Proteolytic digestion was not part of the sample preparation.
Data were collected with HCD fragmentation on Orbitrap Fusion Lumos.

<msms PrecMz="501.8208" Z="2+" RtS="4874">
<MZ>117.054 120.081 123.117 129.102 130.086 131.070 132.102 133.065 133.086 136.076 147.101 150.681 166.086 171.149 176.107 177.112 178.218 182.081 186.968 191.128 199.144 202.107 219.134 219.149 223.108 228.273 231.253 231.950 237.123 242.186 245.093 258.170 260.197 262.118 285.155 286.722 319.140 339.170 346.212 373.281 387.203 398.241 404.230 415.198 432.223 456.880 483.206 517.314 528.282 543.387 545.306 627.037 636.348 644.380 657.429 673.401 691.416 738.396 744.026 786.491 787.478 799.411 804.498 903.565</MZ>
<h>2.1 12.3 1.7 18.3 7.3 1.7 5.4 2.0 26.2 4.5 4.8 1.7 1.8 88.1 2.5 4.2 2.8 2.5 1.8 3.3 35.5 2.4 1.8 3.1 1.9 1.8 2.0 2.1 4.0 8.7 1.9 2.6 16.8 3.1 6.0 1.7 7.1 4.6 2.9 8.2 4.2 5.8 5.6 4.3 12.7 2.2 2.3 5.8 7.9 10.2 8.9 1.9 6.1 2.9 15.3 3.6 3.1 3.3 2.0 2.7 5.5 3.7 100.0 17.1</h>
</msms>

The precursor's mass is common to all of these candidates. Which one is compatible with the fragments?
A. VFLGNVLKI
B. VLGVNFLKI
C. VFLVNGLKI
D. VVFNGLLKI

Choice D (VVFNGLLKI). How many b and y ions does each candidate match? 4 for A, 4 for B, 4 for C and 9 for D.

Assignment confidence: confident, 99%
Fragment ions: 120.081 immonium F | 132.102 y1 | 171.149 a2 | 199.144 b2 | 242.186 y2-H2O | 260.197 y2 | 262.118 internal-FN | 285.155 internal-NGL | 319.140 internal-FNG | 346.212 b3 | 373.281 y3 | 398.241 internal-NGLL | 432.223 internal-FNGL | 543.387 y5 | 657.429 y6 | 787.478 y7-NH3 | 804.498 y7 | 903.565 y8